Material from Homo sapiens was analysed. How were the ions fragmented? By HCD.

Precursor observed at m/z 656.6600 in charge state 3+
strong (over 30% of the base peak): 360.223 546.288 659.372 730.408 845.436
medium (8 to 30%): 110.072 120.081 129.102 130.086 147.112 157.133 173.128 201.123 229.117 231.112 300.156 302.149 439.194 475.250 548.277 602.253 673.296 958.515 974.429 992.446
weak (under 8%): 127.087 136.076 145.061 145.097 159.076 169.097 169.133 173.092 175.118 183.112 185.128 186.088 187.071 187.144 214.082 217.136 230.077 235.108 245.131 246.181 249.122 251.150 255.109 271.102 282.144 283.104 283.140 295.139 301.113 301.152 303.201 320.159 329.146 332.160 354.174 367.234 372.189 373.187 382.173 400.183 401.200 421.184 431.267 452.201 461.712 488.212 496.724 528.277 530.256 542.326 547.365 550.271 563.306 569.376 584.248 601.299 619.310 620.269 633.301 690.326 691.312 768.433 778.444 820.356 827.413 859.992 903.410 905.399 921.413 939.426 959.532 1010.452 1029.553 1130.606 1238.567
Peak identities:
F immonium 120.081
y1-H2O+ 129.102
y1-NH3+ 130.086
Y immonium 136.076
b2+ 145.061
TA-CO internal 145.097
y1+ 147.112
AL-CO internal 157.133
DA-CO internal 159.076
PA internal 169.097
TA internal 173.092
AL internal 185.128
DA internal 187.071
LD-CO internal 201.123
b3-H2O+ 214.082
LD internal 229.117
DGG internal 230.077
FT-H2O internal 231.112
AY internal 235.108
y2+ 246.181
FT internal 249.122
b4-H2O+ 271.102
ALD internal 300.156
ADGG internal 301.113
AFT-H2O internal 302.149
y3+ 303.201
AFT internal 320.159
DGGV internal 329.146
PAY internal 332.160
y4+ 360.223
YAF internal 382.173
TALD internal 401.200
b6-H2O+ 439.194
y5+ 475.250
y6-H2O+ 528.277
y6+ 546.288
b7-H2O+ 602.253
b7+ 620.269
y7+ 659.372
b8-H2O+ 673.296
b8+ 691.312
y8+ 730.408
b9-H2O+ 820.356
y9+ 845.436
b10-H2O+ 921.413
b10+ 939.426
y10+ 958.515
b11-H2O+ 992.446
b11+ 1010.452
y11+ 1029.553
y12+ 1130.606
b13+ 1238.567
Candidates:
1. SGSGPAYAFTALDALADGGVK	99%
Modified residues: none | Chemical formula: C87H134N22O30 | Error: -2.8 ppm | Matched intensity: 80% | Bonds covered: 15 of 20 | Species: Homo sapiens | Order not fixed by the main ion series: S1-G2, S3-Y7